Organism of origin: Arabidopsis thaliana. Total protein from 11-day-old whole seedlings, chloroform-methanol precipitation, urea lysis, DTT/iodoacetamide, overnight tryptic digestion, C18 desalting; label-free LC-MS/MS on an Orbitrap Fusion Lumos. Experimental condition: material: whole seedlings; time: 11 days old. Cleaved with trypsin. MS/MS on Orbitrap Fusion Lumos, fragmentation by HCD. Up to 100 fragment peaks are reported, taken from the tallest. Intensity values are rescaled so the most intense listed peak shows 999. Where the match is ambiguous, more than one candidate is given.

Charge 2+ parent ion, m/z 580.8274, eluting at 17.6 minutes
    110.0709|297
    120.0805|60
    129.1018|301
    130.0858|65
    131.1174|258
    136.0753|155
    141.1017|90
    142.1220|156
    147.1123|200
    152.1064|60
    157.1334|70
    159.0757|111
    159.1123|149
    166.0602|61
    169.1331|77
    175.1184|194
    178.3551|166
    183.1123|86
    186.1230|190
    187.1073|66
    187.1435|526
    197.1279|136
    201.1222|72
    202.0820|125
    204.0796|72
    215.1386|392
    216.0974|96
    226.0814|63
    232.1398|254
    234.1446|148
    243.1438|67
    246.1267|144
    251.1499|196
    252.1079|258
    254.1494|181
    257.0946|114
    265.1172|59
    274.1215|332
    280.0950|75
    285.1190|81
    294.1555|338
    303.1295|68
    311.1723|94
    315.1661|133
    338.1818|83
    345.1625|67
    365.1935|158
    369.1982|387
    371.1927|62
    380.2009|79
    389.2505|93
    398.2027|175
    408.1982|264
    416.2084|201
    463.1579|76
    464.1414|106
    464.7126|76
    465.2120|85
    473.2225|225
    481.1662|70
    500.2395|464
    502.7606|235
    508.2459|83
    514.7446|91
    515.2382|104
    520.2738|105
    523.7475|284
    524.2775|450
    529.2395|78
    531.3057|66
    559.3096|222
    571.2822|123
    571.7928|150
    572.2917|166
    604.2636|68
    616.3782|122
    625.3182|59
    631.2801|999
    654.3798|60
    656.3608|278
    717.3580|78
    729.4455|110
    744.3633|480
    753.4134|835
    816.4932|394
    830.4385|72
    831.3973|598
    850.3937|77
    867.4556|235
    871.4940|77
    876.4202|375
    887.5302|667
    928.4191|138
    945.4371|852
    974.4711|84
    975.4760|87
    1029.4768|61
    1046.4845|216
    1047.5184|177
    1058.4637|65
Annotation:
- 129.1018: y1-H2O
- 130.0858: y1-NH3
- 147.1123: y1
- 246.1267: a2
- 274.1215: b2
- 345.1625: b3
- 389.2505: y3
- 616.3782: y5
- 816.4932: y7
- 887.5302: y8
Top hit: LC[Carbamidomethyl]ASLNINKK (0.90)
Modifications: carbamidomethylation on C2
Molecular formula: C49H89N15O15S
Mass error: +1.7 ppm
Matched intensity: 13%
Bond coverage: 5 of 9
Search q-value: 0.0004
From protein: Protein THYLAKOID FORMATION 1, chloroplastic (THF1, Q9SKT0)
Neutral mass: 1159.640 Da
Residues the ladder does not order: L1-C2, S4-L5, N6-I7, N8-K9
Another precursor seems to contribute: LTNSLMMHGR/2 at m/z 580.29, with y1 175.1184, b2 215.1386, y2 232.1398, y3 369.1982, y4 500.2395, y5 631.2801, y6 744.3633, y7 831.3973, y8 945.4371, y9 1046.4845